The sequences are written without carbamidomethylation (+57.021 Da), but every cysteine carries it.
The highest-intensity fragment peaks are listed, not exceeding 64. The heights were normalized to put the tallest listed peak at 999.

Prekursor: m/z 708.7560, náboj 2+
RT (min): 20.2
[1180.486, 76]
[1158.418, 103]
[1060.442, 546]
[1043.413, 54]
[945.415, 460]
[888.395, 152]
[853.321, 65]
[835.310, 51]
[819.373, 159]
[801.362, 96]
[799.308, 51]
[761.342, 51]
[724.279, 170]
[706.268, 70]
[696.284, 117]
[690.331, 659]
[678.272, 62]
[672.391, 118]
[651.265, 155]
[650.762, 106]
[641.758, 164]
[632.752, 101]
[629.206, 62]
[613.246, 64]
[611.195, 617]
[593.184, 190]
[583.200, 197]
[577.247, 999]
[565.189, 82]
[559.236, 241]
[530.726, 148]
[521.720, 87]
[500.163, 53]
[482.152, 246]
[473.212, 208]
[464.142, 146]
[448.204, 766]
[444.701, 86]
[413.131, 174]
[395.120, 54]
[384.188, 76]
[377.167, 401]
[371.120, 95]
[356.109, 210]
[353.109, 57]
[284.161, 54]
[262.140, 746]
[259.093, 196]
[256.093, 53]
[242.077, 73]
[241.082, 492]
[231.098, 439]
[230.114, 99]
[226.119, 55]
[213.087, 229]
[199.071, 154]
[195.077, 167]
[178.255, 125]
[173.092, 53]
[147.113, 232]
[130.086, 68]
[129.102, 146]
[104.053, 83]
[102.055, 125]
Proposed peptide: EEDGS[Phospho]EIEADDK
Confidence: confident
Modifications: phosphorylation on S5 | Chemical formula: C52H82N13O31P | Theoretical neutral mass: 1415.4977 Da | Precursor error: -0.2 ppm | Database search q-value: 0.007
What each peak is: a1 102.055, y1-H2O 129.102, y1-NH3 130.086, y1 147.113, a2 231.098, b2-H2O 241.082, b2 259.093, y2 262.140, b3-H2O 356.109, y3 377.167, b4-H2O 413.131, y8-H3PO4 2+ 444.701, y4 448.204, y9-H3PO4 2+ 473.212, b5-H3PO4 500.163, y10-H3PO4 2+ 530.726, y5-H2O 559.236, y5 577.247, b6-H3PO4 629.206, y6 690.331, y7-H2O 801.362, y7 819.373, y8-H3PO4 888.395, y9-H3PO4 945.415, y10-H3PO4 1060.442, y10 1158.418

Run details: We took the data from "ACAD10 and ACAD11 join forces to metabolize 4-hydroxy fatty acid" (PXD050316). The biological source of the sample is Homo sapiens. Experimental condition: material: cell lysate affinity pull-down; extract: anti-HA pull-down. Peptides were generated by digestion with trypsin. Instrument: Orbitrap Fusion Lumos; fragmentation: HCD.